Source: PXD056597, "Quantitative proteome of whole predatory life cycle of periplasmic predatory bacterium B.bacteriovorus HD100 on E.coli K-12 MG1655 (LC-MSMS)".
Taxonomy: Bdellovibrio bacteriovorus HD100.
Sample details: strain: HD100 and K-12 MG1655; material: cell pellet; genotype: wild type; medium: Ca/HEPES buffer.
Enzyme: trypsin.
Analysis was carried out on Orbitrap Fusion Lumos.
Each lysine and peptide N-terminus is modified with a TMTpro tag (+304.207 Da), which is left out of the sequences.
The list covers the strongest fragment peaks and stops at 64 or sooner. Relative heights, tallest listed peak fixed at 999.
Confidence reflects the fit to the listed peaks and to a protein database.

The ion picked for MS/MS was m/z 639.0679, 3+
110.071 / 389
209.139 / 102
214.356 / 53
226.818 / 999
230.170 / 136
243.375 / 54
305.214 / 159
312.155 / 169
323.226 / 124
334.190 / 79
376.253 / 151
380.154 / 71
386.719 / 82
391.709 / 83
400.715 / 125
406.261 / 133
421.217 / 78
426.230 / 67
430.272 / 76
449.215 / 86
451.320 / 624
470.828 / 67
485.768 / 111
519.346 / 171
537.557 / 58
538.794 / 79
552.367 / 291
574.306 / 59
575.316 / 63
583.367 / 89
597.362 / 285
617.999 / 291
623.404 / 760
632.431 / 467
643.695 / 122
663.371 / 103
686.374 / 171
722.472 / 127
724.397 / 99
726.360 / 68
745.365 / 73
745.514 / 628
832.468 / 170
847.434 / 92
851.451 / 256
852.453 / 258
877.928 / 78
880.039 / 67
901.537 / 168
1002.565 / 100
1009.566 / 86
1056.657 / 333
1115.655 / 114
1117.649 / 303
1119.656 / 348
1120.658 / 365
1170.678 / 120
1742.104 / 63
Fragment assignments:
y1: 451.320
y2: 552.367
y3: 623.404
y4: 722.472
y5^2+: 430.272
y8: 1170.678
b1: 406.261
b2: 519.346
b3: 632.431
b4: 745.514
b7: 1056.657
b8^2+: 597.362
internal-PVD: 312.155
internal-PVDH: 449.215
imm. H: 110.071
intact tag: 305.214
What it could be:
1. TILLPVDHVATK (firm, 99%)
Mods: only the fixed ones; Cleavages seen: 9 of 11; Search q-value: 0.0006; Precursor neutral mass: 1914.182 Da